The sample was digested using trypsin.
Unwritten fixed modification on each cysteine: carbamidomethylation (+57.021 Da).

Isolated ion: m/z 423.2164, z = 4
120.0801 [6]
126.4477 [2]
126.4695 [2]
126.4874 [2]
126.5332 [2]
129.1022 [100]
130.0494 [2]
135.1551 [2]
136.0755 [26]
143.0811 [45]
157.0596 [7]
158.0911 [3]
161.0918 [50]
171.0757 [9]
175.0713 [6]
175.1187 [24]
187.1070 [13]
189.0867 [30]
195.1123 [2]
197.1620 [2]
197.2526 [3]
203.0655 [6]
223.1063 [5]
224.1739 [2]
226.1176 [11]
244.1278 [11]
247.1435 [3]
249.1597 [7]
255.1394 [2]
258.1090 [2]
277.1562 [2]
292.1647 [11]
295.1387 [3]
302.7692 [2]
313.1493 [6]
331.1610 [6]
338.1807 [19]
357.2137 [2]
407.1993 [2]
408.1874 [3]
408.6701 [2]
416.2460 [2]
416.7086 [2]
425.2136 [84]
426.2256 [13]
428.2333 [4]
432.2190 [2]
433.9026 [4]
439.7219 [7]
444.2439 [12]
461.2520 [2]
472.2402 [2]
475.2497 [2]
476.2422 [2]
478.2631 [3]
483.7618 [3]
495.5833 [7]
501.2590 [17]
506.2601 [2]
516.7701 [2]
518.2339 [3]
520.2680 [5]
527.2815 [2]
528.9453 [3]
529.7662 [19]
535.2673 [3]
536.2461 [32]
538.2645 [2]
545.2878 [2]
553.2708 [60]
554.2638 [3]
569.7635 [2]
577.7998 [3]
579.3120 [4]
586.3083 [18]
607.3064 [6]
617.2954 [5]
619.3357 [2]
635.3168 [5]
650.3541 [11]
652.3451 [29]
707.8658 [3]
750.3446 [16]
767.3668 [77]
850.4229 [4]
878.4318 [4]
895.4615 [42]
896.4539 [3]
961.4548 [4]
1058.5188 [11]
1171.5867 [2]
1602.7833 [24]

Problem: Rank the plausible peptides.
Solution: STSDKLYKDVQSYR
Assignment confidence: almost certain, 99%

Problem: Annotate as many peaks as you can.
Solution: 136.08 -> Imm-Y, 158.09 -> y1-NH3, 161.09 -> a2, 171.08 -> b2-H2O, 175.07 -> int. SD-CO, 175.12 -> y1, 189.09 -> b2, 203.07 -> int. SD, 244.13 -> int. DK, 249.16 -> int. LY-CO, 258.11 -> b3-H2O, 277.16 -> int. LY, 292.16 -> int. YK, 313.15 -> int. SDK-H2O, 331.16 -> int. SDK, 338.18 -> y2, 357.21 -> int. DKL, 407.20 -> y3-H2O, 408.19 -> y3-NH3, 425.21 -> y3, 433.90 -> y10+++, 439.72 -> y7-NH3++, 444.24 -> int. SDKL, 501.26 -> y12+++, 506.26 -> int. YKDV, 529.77 -> y8++, 535.27 -> y4-H2O, 536.25 -> y4-NH3, 553.27 -> y4, 577.80 -> y9-NH3++, 586.31 -> y9++, 635.32 -> y5-NH3, 650.35 -> y10++, 652.35 -> y5, 707.87 -> y11++, 750.34 -> y6-NH3, 767.37 -> y6, 878.43 -> y7-NH3, 895.46 -> y7, 1058.52 -> y8

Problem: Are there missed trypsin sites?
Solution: After K5 and K8; 2 in total.